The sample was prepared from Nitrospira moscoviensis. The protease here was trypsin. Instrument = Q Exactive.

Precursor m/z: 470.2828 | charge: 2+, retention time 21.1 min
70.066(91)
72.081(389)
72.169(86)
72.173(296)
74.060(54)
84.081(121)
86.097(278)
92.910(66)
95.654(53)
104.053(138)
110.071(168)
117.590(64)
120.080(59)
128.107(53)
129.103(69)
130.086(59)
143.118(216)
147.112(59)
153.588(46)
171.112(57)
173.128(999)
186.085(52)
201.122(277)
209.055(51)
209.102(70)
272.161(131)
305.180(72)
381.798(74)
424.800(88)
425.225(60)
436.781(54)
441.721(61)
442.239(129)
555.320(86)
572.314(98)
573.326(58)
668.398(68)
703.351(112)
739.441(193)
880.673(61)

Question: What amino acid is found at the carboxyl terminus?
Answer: Lysine (K).

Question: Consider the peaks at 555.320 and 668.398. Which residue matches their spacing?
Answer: Gap of 113.078 observed, consistent with residue mass 113.084 for leucine or isoleucine (L/I).

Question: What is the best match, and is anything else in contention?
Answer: SLALLHSAK
Conf.: 99%

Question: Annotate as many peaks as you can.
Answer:
147.112	y1 +K
305.180	y3 +SA
442.239	y4 +H
555.320	y5 +L
668.398	y6 +L
739.441	y7 +A
201.122	b2 +SL
272.161	b3 +A
129.103	y1-H2O
130.086	y1-NH3
173.128	a2
84.081	imm K-NH3
86.097	imm L/I
110.071	imm H

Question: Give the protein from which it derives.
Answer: Lipoyl synthase (lipA, A0A0K2GC06), residues 192 to 200.

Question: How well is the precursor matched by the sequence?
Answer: The error is -4.1 ppm relative to the theoretical m/z of 470.2847.

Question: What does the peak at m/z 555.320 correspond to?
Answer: The ion y5 gives the peak at m/z 555.320; it corresponds to the last 5 residues (LHSAK), charge 1+.

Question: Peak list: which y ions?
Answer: y1, y3, y4, y5, y6 and y7.